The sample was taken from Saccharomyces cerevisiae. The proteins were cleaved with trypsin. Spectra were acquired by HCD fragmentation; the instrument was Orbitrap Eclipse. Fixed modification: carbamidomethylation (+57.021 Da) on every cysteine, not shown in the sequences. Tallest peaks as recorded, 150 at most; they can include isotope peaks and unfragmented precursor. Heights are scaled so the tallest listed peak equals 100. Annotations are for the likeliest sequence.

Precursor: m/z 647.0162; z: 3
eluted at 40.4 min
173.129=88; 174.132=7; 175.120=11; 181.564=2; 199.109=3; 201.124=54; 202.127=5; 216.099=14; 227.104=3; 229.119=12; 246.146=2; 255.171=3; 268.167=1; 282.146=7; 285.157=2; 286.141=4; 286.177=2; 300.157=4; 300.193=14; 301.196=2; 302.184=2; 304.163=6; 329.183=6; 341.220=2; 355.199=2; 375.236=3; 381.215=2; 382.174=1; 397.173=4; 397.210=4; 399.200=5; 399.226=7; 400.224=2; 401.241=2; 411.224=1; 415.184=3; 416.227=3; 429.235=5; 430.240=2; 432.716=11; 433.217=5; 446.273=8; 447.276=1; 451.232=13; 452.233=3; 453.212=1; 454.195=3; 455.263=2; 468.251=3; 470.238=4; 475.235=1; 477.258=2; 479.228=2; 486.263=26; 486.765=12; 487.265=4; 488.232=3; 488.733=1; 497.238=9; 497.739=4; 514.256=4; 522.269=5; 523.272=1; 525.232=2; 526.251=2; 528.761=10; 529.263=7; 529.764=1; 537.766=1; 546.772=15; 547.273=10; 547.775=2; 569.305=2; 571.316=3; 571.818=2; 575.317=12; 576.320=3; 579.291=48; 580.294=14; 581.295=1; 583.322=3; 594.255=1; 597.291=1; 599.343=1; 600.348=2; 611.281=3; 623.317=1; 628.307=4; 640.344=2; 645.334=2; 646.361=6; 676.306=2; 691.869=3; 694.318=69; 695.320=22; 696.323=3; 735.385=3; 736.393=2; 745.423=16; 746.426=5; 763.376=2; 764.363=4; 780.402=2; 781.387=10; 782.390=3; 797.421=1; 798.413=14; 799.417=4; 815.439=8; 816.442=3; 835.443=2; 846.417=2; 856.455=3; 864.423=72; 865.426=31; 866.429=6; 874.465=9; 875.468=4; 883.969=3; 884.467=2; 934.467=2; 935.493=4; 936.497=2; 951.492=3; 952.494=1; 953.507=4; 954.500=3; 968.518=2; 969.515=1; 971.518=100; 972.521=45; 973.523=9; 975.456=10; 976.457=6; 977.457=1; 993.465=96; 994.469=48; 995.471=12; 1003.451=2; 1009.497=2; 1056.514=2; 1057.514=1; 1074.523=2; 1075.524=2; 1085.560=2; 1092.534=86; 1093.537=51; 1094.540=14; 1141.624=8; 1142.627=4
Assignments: 175.120: y1 +R; 375.236: y3 +SL; 446.273: y4 +A; 575.317: y5 +E; 745.423: y6 +K[+42.0106]; 874.465: y7 +E; 971.518: y8 +P; 486.263: y8(2+); 1141.624: y9 +K[+42.0106]; 571.316: y9(2+); 216.099: b2 +TN; 329.183: b3 +L; 400.224: b4 +A; 628.307: b6 +NN; 798.413: b7 +K[+42.0106]; 968.518: b8 +K[+42.0106]; 856.455: y7-18; 953.507: y8-18; 477.258: y8-18(2+); 797.421: y13-17(2+); 497.238: b5-17; 611.281: b6-17; 780.402: b7-18; 781.387: b7-17; 951.492: b8-17; 397.210: internal K[+42.0106]PE; 399.200: internal NNK[+42.0106]; 455.263: internal NK[+42.0106]K[+42.0106]; 470.238: internal ANNK[+42.0106]; 526.251: internal PEK[+42.0106]E; 569.305: internal NNK[+42.0106]K[+42.0106]; 597.291: internal PEK[+42.0106]EA; 447.276: y4 M+1; 486.765: y8(2+) M+1; 487.265: y8(2+) M+2; 571.818: y9(2+) M+1; 576.320: y5 M+1; 746.426: y6 M+1; 782.390: b7-17 M+1; 799.417: b7 M+1; 875.468: y7 M+1; 952.494: b8-17 M+1; 969.515: b8 M+1; 972.521: y8 M+1; 973.523: y8 M+2; 1142.627: y9 M+1
Candidates, best first:
1. TNLANNK[+42.0106]K[+42.0106]PEK[+42.0106]EASLR: strong, 90%
Modifications: acetylation on K7, acetylation on K8 and acetylation on K11; Molecular formula: C82H139N25O29; Mass error: +5.0 ppm; Share of listed intensity explained: 28%; Backbone bonds with an ion: 12 of 15; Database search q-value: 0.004; Protein's organism: Saccharomyces cerevisiae; Observed mass: 1938.027 Da; Residues the ladder does not order: T1-N2, S14-L15